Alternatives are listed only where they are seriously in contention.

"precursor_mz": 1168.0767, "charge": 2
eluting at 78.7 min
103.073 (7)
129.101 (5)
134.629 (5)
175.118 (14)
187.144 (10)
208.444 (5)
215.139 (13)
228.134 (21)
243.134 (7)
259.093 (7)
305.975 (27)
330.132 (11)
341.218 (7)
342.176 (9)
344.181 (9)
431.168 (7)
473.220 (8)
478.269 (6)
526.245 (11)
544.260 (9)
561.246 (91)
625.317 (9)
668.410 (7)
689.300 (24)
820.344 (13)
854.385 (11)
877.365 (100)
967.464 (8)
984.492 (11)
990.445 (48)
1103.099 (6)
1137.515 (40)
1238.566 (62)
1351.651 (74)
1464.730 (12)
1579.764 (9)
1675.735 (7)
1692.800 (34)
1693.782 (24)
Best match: TLEEAVNNIITFLGMQPC[+57.0215]ER, 99%
Modified residues: carbamidomethylation on C18; Chemical formula: C100H163N27O33S2; Calculated mass: 2334.1348 Da; Matched intensity: 85%; Cleavages seen: 15 of 19; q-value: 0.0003; Organism: Homo sapiens
Annotated peaks:
m/z 175.12: y1
m/z 187.14: a2
m/z 215.14: b2
m/z 228.13: NI internal
m/z 243.13: LE internal
m/z 259.09: EE internal
m/z 330.13: EEA internal
m/z 341.22: NII internal
m/z 342.18: NNI internal
m/z 344.18: b3
m/z 473.22: b4
m/z 526.25: b5-H2O
m/z 544.26: b5
m/z 561.25: y4
m/z 625.32: b6-H2O
m/z 689.30: y5
m/z 820.34: y6
m/z 854.39: b8-NH3
m/z 877.37: y7
m/z 967.46: b9-NH3
m/z 984.49: b9
m/z 990.45: y8
m/z 1137.52: y9
m/z 1238.57: y10
m/z 1351.65: y11
m/z 1464.73: y12
m/z 1692.80: y14

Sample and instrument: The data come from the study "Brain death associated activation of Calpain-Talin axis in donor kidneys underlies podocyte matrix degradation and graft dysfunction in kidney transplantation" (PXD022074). The sample derives from Homo sapiens. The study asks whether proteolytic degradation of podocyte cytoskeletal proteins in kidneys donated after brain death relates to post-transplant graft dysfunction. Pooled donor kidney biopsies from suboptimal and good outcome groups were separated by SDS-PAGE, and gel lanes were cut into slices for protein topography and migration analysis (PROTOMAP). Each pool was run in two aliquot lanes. Conditions of this sample: run type: fraction series; material: kidney cortex biopsy, pooled; fraction: gel slice 08. Digestion enzyme: trypsin. For these measurements the instrument was Q Exactive HF.